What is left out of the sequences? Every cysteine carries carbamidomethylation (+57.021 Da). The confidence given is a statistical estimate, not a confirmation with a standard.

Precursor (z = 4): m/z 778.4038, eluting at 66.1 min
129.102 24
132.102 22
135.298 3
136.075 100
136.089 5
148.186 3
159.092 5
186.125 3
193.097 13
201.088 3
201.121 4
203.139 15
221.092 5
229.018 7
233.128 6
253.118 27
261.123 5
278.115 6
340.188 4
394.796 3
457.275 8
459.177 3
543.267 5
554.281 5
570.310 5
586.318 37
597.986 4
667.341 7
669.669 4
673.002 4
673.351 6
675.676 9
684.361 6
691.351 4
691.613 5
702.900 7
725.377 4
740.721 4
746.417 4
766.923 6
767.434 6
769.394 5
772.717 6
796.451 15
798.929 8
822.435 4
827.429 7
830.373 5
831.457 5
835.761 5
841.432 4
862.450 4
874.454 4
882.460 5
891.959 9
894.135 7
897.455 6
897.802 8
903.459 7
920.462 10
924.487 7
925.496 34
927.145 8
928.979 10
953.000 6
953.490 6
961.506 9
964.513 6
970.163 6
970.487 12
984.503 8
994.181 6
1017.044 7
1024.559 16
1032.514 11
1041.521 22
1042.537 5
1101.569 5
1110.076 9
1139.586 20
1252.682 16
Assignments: 132.102 [y1+ +I], 203.139 [y2+ +A], 702.900 [b13++], 766.923 [b14++ +Q], 831.457 [b15++ +E], 924.487 [b17++ +EG], 953.000 [b18++ +G], 1017.044 [b19++ +K], 1110.076 [b20++ +W], 903.459 [b25+++], 927.145 [b26+++ +A], 970.163 [b27+++ +E], 543.267 [y6-H2O+], 822.435 [b15-H2O++], 1101.569 [b20-NH3++], 136.075 [imm(Y)], 159.092 [imm(W)]
Interpretation: KVLRGVEVTVGHEQEEGGKWPYAGTAEAI
Confidence: 90%
Runners-up: none
Modifications: none; Chemical formula: C138H216N38O44; Theoretical neutral mass: 3109.5833 Da; Precursor mass error: +0.9 ppm; Explained intensity: 29%; Cleavages seen: 11 of 28; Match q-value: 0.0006; From protein: Glutamine amidotransferase-like class 1 domain-containing protein 3, mitochondrial (GATD3, P0DPI2); Neutral mass: 3109.586 Da
Likely also present: KSLGAEPLEVDLKESGEGQGGYA (3+, m/z 778.72): 253.118 [y2+], 457.275 [b5+], 586.318 [b6+], 925.496 [b9+], 1252.682 [b12+]

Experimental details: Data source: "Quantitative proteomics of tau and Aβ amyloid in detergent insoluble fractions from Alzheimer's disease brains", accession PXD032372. The sample was obtained from Homo sapiens. Experimental condition: material: frontal cortex; clinical group: Alzheimer's disease. For digestion, Lys-N was used. The measurements used Orbitrap Eclipse as the mass spectrometer and HCD for fragmentation.